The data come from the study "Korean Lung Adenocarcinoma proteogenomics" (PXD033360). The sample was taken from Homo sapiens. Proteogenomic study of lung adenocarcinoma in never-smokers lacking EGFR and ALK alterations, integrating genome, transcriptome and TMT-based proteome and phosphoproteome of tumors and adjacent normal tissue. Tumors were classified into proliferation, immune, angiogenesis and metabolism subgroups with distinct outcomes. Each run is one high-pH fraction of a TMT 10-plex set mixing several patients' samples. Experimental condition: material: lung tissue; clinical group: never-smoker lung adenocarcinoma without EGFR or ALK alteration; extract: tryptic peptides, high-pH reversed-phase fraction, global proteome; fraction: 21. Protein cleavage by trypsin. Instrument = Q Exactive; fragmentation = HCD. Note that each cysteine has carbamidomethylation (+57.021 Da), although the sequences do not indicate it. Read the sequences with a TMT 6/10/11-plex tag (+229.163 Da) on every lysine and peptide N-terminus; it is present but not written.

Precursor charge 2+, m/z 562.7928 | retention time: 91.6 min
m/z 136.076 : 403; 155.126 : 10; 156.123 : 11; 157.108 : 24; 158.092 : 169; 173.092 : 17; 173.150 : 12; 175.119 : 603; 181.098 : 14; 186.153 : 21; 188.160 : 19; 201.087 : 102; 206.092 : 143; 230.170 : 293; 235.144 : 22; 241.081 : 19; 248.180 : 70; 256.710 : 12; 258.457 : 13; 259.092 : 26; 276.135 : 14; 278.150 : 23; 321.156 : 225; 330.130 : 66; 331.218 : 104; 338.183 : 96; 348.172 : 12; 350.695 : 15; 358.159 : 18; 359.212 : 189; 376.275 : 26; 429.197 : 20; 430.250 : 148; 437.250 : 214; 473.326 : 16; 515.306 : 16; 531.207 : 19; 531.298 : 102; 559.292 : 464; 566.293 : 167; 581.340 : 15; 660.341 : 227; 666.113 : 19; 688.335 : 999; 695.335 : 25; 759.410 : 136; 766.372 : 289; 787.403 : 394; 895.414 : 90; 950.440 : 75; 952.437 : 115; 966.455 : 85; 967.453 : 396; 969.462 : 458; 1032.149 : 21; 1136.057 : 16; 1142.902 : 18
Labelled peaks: 136.08 (immonium Y); 157.11 (y1-H2O); 158.09 (y1-NH3); 173.09 (int AE-CO); 175.12 (y1); 201.09 (int AE); 230.17 (intact tag); 241.08 (int EE-H2O); 259.09 (int EE); 321.16 (y2-NH3); 330.13 (int AEE); 331.22 (a1); 338.18 (y2); 348.17 (y5(2+)); 358.16 (int EEV); 359.21 (b1); 429.20 (int AEEV); 430.25 (b2); 437.25 (y3); 531.30 (a3); 559.29 (b3); 566.29 (y4); 660.34 (a4); 688.34 (b4); 695.34 (y5); 759.41 (a5); 766.37 (y6); 787.40 (b5)
Peptide: EAEEVYR
Reliability: 0.99
Next best: n/a
Precursor error: -0.2 ppm; Explained intensity: 76%; Backbone bonds with an ion: 6 of 6; Source protein: Putative RNA-binding protein Luc7-like 2 (LUC7L2, Q9Y383); Order taken from the database: none